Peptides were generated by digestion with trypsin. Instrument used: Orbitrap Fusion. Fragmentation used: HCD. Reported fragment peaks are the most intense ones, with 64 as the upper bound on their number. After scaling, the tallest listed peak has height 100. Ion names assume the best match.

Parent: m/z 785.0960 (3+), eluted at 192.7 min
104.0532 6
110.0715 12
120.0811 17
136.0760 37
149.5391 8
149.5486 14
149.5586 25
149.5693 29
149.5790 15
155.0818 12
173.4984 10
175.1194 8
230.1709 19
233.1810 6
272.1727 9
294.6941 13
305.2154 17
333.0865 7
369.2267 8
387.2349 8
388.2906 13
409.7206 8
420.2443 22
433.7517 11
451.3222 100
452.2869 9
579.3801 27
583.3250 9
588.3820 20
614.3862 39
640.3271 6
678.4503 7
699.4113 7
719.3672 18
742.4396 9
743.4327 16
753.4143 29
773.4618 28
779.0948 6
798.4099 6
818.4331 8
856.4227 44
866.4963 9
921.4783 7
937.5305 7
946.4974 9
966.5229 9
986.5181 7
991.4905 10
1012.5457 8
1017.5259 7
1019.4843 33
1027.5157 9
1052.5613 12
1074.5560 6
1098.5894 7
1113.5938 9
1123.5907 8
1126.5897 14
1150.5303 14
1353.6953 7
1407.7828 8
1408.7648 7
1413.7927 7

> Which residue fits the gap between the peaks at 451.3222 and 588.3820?
A difference of 137.0598 is observed; it matches histidine (H), residue mass 137.0589.

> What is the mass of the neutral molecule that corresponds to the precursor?
2352.266 Da; that is (m/z − 1.00728) times 3.

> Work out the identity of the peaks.
110.0715 → immonium H
136.0760 → immonium Y
294.6941 → y2++
305.2154 → cleaved tag
387.2349 → y4++
420.2443 → b1+
451.3222 → y1+
588.3820 → y2+
640.3271 → b3+
699.4113 → y3-NH3+
753.4143 → b4+
773.4618 → y4+
779.0948 → prec-H2O+++
866.4963 → b5+
937.5305 → b6+
1052.5613 → b7+
1123.5907 → b8+
1353.6953 → b10+

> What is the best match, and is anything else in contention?
(tmtpro)-N(deam)YGILADATEQVGQHK(tmtpro)
Confidence: 99%

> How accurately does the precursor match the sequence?
The deviation from the calculated m/z of 785.0930 is +3.9 ppm.

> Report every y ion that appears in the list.
y1, y2 and y4.

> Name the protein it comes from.
Apoptosis inhibitor 5 (Api5, O35841), residues 10 to 25.

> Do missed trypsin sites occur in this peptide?
Count: 0.